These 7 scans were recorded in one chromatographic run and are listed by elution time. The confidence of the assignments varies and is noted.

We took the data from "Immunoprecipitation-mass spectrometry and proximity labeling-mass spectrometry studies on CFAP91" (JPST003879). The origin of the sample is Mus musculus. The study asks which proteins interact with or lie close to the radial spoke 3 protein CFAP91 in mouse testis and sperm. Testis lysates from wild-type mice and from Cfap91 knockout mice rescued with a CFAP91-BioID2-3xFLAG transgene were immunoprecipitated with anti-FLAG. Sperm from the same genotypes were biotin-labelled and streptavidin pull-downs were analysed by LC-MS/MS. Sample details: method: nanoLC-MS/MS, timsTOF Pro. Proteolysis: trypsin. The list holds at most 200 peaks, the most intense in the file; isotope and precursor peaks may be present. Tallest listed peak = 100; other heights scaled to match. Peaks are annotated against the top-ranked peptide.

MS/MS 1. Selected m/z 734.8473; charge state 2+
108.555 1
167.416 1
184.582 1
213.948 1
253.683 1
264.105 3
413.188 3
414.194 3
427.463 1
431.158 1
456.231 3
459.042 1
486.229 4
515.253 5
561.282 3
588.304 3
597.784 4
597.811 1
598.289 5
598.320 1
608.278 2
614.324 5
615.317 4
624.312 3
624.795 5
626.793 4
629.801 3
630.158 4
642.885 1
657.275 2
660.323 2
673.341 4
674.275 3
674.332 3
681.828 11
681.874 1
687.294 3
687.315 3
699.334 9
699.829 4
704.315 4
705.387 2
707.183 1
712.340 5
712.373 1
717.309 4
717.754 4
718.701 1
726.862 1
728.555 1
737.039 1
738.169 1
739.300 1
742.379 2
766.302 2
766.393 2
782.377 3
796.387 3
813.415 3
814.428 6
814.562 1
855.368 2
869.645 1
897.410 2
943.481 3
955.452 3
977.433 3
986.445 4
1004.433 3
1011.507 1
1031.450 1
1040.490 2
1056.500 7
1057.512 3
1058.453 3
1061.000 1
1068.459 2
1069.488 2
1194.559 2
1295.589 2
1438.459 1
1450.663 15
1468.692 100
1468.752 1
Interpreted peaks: 413.188 (b3), 515.253 (y4), 614.324 (y5), 742.379 (y6), 796.387 (y7-NH3), 813.415 (y7), 855.368 (b7), 1056.500 (y9), 1057.512 (y9 M+1)
Rank 1: AFH[Carbamidomethyl]NEAQVNPER, very low, 30% or [Carbamidomethyl]-AFHNEAQVNPER, very low, 10% or something unlisted, low, 60%
These differ only in where the modification sits.

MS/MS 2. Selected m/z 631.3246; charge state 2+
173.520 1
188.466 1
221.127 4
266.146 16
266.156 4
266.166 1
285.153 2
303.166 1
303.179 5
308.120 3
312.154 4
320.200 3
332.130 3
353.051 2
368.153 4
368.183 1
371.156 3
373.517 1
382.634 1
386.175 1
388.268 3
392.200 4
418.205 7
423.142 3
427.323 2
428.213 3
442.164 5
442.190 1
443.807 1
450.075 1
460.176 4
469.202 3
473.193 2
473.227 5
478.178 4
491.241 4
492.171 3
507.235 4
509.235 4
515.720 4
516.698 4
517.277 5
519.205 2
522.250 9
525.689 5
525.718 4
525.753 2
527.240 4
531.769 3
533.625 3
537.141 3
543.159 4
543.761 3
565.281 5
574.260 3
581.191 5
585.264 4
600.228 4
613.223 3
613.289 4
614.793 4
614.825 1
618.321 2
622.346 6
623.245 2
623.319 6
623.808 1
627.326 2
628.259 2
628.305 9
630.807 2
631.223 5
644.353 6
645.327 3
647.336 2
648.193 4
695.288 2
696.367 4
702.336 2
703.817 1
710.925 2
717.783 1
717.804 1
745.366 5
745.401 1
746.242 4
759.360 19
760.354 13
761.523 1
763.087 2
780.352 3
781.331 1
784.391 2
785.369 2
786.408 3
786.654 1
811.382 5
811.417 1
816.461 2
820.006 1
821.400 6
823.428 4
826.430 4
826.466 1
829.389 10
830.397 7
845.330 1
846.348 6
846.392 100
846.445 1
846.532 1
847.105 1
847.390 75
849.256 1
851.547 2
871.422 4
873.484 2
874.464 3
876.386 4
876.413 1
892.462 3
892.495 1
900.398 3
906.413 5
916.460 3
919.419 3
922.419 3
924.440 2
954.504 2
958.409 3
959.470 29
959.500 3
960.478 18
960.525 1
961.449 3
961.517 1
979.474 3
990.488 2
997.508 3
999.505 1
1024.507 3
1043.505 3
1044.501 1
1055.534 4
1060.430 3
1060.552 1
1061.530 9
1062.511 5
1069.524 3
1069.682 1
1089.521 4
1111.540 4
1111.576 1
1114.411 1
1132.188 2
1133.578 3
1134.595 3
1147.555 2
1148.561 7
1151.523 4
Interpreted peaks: 303.179 (y2), 418.205 (y3), 517.277 (y4), 522.250 (y9-H2O++), 628.305 (y5-NH3), 645.327 (y5), 745.366 (b7), 760.354 (y6), 826.430 (b8-H2O), 829.389 (y7-H2O), 830.397 (y7-H2O M+1), 959.470 (b9), 960.478 (b9 M+1), 1043.505 (y9-H2O), 1044.501 (y9-H2O M+1), 1061.530 (y9), 1069.524 (b10-H2O), 1148.561 (y10)
Rank 1: LSTLSDQVN[Deamidated]QR, high, 98%
Elemental formula: C51H88N16O21 | Intensity explained: 20% | Species: Mus musculus | Residues the ladder does not order: T3-S5, Q10-R11

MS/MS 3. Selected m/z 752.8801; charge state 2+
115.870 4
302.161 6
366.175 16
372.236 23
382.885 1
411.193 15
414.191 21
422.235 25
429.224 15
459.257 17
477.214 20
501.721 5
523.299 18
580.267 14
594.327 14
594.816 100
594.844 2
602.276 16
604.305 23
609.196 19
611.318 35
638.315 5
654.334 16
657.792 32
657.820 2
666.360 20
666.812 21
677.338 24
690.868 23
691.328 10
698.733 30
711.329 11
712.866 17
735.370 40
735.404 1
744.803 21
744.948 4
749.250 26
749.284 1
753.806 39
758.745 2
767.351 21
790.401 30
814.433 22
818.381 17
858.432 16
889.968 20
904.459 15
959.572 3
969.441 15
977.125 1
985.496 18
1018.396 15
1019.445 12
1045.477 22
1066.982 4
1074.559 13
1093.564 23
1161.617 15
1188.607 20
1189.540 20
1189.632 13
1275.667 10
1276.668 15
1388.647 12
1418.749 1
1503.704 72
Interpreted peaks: 414.191 (b4), 594.816 (y12++), 602.276 (b6), 604.305 (y6), 691.328 (y7), 790.401 (y8), 814.433 (b8), 1074.559 (y11-NH3), 1188.607 (y12), 1275.667 (y13), 1276.668 (y13 M+1)
Rank 1: [Carbamidomethyl]-ATSPSTLVSTGPSSR, low, 55% or something unlisted, low, 45%

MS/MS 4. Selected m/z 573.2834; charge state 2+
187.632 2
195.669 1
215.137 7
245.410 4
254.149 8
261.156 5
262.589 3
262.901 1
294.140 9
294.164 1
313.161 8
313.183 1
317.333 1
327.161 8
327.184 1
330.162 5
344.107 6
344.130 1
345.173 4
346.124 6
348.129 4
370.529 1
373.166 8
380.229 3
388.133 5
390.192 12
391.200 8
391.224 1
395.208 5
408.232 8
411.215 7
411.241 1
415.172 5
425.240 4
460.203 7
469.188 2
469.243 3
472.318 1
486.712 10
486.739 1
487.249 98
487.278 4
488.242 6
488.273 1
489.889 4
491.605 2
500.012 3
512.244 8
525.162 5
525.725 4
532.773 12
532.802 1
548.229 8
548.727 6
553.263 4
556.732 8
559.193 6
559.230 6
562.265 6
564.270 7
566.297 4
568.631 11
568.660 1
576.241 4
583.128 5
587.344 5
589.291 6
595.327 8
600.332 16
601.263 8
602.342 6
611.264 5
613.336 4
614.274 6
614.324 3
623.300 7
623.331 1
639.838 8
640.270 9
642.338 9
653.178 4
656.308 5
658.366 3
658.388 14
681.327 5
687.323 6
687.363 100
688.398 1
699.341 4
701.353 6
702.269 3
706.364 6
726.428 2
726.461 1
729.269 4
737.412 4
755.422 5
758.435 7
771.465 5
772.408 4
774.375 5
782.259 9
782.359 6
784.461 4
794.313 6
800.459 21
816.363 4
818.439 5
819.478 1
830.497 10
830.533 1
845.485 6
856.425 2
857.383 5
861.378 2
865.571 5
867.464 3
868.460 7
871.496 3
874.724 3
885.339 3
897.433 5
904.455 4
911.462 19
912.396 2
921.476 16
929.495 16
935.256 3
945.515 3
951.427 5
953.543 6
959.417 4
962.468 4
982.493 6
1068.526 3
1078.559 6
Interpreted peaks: 330.162 (internal-ELS), 346.124 (b3), 373.166 (y3-NH3), 390.192 (y3), 469.243 (y4-H2O), 487.249 (y4), 564.270 (p-H2O++), 600.332 (y5), 687.363 (y6), 800.459 (y7), 929.495 (y8)
Rank 1: SEELSLPE[Carbamidomethyl]GK, low, 40% or SEELSLPEGK[Carbamidomethyl], very low, 25% or something unlisted, very low, 35%
These differ only in where the modification sits.

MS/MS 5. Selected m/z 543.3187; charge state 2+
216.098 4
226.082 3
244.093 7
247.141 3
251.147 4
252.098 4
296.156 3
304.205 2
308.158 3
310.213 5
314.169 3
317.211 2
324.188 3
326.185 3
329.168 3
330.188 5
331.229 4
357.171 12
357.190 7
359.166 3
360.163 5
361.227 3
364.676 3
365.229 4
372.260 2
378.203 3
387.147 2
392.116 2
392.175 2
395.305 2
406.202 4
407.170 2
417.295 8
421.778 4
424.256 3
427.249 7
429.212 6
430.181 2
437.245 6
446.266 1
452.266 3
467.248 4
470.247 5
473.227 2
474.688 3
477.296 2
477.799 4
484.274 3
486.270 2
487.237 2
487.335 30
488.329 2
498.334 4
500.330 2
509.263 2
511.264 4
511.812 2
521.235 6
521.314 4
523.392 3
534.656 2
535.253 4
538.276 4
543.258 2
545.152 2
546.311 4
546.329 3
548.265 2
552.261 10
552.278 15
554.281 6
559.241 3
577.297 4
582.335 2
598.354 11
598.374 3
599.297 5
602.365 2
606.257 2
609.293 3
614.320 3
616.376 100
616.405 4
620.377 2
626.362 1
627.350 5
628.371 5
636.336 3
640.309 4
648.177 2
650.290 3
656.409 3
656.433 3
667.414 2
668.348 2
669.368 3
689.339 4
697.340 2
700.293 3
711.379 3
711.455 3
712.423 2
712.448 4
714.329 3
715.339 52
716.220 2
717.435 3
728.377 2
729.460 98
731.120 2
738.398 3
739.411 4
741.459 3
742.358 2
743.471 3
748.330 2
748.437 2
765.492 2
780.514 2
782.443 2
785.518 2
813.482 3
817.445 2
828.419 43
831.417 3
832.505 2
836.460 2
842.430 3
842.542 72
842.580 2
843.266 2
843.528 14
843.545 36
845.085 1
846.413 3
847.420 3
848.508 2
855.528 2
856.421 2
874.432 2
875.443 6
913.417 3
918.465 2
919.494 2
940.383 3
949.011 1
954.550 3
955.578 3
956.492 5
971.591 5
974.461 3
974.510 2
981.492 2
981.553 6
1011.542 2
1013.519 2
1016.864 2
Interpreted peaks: 216.098 (a2), 226.082 (b2-H2O), 244.093 (b2), 314.169 (internal-LEA), 357.171 (b3), 365.229 (y6++), 421.778 (y7++), 477.296 (y8-H2O++), 487.335 (y4), 598.374 (y5-H2O), 599.297 (b5), 616.376 (y5), 711.455 (y6-H2O), 712.448 (y6-NH3), 729.460 (y6), 842.542 (y7), 954.550 (y8-NH3), 971.591 (y8)
Rank 1: [Carbamidomethyl]-GELLEAIKR, medium, 75% or GE[Carbamidomethyl]LLEAIKR, very low, 5% or something unlisted, very low, 20%
These differ only in where the modification sits.
Species: Mus musculus

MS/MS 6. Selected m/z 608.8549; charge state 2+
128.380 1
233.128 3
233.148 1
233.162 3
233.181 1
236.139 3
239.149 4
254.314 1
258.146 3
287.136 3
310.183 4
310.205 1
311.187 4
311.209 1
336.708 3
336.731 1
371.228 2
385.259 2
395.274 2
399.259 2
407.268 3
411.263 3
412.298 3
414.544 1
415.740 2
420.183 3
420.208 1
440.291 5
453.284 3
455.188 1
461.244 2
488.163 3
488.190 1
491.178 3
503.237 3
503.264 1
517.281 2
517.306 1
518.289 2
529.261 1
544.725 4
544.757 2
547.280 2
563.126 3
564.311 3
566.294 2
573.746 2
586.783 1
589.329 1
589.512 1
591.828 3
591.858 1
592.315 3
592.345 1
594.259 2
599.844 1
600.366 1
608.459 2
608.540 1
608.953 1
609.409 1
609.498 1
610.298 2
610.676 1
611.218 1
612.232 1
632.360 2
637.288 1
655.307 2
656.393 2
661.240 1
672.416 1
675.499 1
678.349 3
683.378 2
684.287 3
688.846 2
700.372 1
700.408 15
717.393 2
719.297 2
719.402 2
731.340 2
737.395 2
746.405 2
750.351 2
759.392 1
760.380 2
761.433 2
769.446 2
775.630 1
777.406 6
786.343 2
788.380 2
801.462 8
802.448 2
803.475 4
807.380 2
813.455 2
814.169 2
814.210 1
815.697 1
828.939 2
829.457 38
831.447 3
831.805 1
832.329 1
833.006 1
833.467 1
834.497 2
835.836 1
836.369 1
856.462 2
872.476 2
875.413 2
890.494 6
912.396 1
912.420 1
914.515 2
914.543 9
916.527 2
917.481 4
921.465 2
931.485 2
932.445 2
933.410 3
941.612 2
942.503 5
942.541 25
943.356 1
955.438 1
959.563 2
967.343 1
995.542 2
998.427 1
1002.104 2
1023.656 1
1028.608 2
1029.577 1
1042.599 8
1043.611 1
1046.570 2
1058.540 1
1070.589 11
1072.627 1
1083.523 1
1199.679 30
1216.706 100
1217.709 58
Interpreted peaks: 258.146 (y2-NH3), 310.183 (b2-NH3), 371.228 (y3-NH3), 412.298 (a3), 440.291 (b3), 517.306 (y4), 599.844 (p-H2O++), 672.416 (a5), 683.378 (b5-NH3), 700.408 (b5), 759.392 (y6-H2O), 760.380 (y6-NH3), 777.406 (y6), 801.462 (a6), 829.457 (b6), 872.476 (y7-H2O), 890.494 (y7), 914.543 (a7), 942.541 (b7), 1028.608 (y8-H2O), 1029.577 (y8-NH3), 1042.599 (a8), 1043.611 (a8 M+1), 1070.589 (b8)
Rank 1: [Carbamidomethyl]-IRLPYELQK, medium, 65% or something unlisted, very low, 35%

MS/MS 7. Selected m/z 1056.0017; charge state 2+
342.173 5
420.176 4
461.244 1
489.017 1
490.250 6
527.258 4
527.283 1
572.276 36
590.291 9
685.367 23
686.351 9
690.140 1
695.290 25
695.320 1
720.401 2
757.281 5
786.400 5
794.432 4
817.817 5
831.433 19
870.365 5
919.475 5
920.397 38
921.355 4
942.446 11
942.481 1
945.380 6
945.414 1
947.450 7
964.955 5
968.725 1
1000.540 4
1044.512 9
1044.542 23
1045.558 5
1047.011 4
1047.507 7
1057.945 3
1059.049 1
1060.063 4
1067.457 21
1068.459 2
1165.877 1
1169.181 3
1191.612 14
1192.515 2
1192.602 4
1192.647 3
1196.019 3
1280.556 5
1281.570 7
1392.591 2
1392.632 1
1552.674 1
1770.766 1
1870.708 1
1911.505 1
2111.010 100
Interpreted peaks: 342.173 (b3), 572.276 (b5-H2O), 590.291 (b5), 685.367 (b6-H2O), 686.351 (b6-NH3), 695.290 (y7), 831.433 (b7), 920.397 (y9), 942.446 (y17++), 1044.542 (b9), 1047.011 (p-H2O++), 1047.507 (p-NH3++), 1067.457 (y10), 1068.459 (y10 M+1), 1191.612 (b10), 1280.556 (y12), 1281.570 (y12 M+1)
Rank 1: [Carbamidomethyl]-IGNFTIQNVFPQSDGDSSK, low, 40% or something unlisted, low, 60%